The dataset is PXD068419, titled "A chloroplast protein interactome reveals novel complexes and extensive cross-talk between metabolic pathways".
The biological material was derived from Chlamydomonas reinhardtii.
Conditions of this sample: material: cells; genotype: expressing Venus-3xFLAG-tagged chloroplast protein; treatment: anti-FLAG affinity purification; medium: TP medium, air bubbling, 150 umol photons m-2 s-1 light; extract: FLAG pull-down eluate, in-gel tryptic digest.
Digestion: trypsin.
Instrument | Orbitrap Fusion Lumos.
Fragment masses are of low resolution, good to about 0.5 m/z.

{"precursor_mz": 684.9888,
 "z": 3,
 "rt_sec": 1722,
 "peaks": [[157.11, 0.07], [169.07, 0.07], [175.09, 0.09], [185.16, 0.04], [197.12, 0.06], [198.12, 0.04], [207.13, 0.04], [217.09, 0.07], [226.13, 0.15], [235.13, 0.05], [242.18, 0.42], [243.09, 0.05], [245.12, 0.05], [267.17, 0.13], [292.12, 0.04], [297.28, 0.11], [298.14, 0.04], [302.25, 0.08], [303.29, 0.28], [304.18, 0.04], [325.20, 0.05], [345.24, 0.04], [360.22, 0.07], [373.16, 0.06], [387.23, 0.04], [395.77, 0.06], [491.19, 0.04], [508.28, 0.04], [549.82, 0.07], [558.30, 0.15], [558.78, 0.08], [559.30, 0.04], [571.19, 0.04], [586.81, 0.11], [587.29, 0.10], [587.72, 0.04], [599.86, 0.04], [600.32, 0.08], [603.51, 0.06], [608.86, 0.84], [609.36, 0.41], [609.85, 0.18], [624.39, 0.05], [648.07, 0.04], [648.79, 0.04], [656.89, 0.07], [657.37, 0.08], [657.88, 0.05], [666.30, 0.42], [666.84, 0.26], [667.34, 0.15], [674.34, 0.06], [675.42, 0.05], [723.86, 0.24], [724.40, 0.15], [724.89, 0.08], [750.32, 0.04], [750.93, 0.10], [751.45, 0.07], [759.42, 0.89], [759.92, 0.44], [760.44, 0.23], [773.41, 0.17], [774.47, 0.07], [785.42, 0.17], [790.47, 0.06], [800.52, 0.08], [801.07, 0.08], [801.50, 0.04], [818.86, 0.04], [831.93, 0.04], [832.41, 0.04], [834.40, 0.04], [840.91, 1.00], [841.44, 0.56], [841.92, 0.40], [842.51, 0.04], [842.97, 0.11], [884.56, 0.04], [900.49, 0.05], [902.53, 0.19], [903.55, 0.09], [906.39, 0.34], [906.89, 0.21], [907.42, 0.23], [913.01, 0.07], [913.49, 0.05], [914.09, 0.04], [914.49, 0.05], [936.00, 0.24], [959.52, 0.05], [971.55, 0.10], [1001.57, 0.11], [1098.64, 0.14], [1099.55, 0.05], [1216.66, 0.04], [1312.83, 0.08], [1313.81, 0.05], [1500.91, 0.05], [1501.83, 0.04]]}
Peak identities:
- 175.09: y1 +R
- 303.29: y2 +Q
- 360.22: y5++ +MRE
- 790.47: y6 +A
- 558.30: y9++ +PVE
- 1216.66: y10 +T
- 608.86: y10++
- 666.30: y11++ +D
- 723.86: y12++ +D
- 759.42: y13++ +A
- 840.91: y14++ +Y
- 906.39: y15++ +M
- 242.18: b3 +AGL
- 373.16: b4 +M
- 157.11: y1-H2O
- 773.41: y6-NH3
- 902.53: y7-NH3
- 1001.57: y8-NH3
- 657.37: y11-H2O++
- 774.47: y6-NH3 13C
- 903.55: y7-NH3 13C
Suggested sequence: AGLMYADDTPVEAMREQR, very strong
Mods: none; Theoretical neutral mass: 2051.9405 Da; Backbone bonds with an ion: 11 of 17; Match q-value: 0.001; Neutral mass: 2051.945 Da